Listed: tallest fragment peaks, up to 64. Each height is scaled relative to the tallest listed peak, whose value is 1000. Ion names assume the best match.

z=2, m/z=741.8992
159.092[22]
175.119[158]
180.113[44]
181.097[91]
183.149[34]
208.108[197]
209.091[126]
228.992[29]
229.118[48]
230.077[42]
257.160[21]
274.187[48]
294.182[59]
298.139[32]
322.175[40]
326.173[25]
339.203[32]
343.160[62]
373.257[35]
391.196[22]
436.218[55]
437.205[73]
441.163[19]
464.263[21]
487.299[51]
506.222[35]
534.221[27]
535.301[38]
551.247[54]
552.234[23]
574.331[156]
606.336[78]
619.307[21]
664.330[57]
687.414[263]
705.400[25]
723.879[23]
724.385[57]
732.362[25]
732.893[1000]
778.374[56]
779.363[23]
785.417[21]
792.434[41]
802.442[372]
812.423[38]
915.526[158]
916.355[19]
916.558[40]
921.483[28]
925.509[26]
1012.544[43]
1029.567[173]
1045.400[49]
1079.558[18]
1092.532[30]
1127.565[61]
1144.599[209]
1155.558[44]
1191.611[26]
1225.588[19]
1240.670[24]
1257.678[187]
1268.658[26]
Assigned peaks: 175.119 (y1); 274.187 (y2); 373.257 (y3); 487.299 (y4); 574.331 (y5); 687.414 (y6); 802.442 (y7); 915.526 (y8); 1029.567 (y9); 1144.599 (y10); 1257.678 (y11); 339.203 (b3); 257.160 (y2-17); 785.417 (y7-17); 1012.544 (y9-17); 1127.565 (y10-17); 208.108 (b2-18); 209.091 (b2-17); 322.175 (b3-17); 436.218 (b4-18); 437.205 (b4-17); 551.247 (b5-17); 664.330 (b6-17); 778.374 (b7-18); 779.363 (b7-17); 1092.532 (b10-18); 1191.611 (b11-18); 732.893 (parent-18^2); 229.118 (internal ID); 230.077 (internal DN); 326.173 (internal PID); 343.160 (internal IDN)
Suggested sequence: QPIDNLDLSNVVR
Assignment confidence: 0.99
Calculated monoisotopic mass: 1481.7838 Da | Matched intensity: 78% | Backbone bonds with an ion: 11 of 12 | Neutral mass: 1481.784 Da | Order not fixed by the main ion series: Q1-P2

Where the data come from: Experimental condition: organism: Metallosphaera javensis and Candidatus Micrarchaeota ARM-1; material: whole cells; treatment: co-culture with symbiont ARM-1. The digesting enzyme was trypsin. The peptide ions were fragmented by HCD; the mass spectrometer was Orbitrap Exploris 480.